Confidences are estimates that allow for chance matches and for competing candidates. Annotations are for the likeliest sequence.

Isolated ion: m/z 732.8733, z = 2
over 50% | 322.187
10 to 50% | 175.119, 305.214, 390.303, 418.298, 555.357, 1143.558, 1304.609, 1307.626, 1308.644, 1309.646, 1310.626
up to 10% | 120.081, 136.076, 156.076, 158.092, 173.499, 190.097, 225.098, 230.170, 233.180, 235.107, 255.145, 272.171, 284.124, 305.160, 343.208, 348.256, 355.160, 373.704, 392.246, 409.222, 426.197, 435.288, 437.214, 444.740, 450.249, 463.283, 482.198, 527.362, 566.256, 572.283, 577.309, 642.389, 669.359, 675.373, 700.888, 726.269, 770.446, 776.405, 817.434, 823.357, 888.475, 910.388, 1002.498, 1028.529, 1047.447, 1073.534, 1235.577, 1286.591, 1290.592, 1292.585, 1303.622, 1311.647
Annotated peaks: 120.081 is imm. F | 158.092 is y1-NH3+ | 175.119 is y1+ | 225.098 is int. HS | 305.160 is y2-NH3+ | 305.214 is tag ion | 322.187 is y2+ | 390.303 is a1+ | 418.298 is b1+ | 437.214 is y3+ | 450.249 is b5++ | 482.198 is int. HSQE | 527.362 is a2+ | 555.357 is b2+ | 566.256 is y4+ | 572.283 is b7++ | 642.389 is b3+ | 770.446 is b4+ | 823.357 is y6+ | 910.388 is y7+ | 1028.529 is b6+ | 1047.447 is y8+ | 1143.558 is b7+
Call: [TMTpro]-LHSQEEDFR
Conf.: 99%
Next best: none
Mods: a TMTpro tag on the N-terminus | Elemental formula: C57[13C]7H98N16[15N]2O21 | Precursor mass error: -0.6 ppm | Cleavages seen: 8 of 8 | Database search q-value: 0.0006 | Protein's organism: Rattus norvegicus | Order not fixed by the main ion series: none

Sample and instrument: Sampled organism(s): Rattus norvegicus. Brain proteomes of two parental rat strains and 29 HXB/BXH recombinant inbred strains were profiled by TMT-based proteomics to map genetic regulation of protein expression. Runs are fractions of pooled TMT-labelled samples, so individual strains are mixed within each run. Recorded for this sample: material: whole brain. Proteolysis was carried out with trypsin. Fragmentation was carried out by HCD, with Orbitrap Fusion as the instrument.